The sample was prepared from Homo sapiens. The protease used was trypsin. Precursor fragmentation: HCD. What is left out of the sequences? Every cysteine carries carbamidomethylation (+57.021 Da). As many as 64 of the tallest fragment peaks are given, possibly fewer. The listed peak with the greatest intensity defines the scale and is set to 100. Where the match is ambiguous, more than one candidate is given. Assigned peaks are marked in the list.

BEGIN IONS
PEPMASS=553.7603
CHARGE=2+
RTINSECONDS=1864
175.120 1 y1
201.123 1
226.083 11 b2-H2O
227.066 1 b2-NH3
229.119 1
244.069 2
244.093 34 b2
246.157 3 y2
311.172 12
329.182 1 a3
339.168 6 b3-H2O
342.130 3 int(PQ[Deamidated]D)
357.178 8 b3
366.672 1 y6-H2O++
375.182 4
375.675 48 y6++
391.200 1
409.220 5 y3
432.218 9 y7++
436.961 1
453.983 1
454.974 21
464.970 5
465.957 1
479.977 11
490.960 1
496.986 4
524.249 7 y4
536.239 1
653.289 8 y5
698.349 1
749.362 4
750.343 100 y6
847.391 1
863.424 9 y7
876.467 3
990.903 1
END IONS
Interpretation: ENLPQ[Deamidated]DYAR
Estimated confidence: very strong, 99%
PTMs: deamidation on Q5 | Elemental formula: C47H71N13O18 | Monoisotopic mass: 1105.5040 Da | Precursor mass error: +1.8 ppm | Matched intensity: 76% | Bond coverage: 7 of 8 | From protein: Pre-rRNA-processing protein TSR1 homolog (TSR1, Q2NL82) | Position in protein: 518-526 | Organism: Homo sapiens | Neutral mass: 1105.506 Da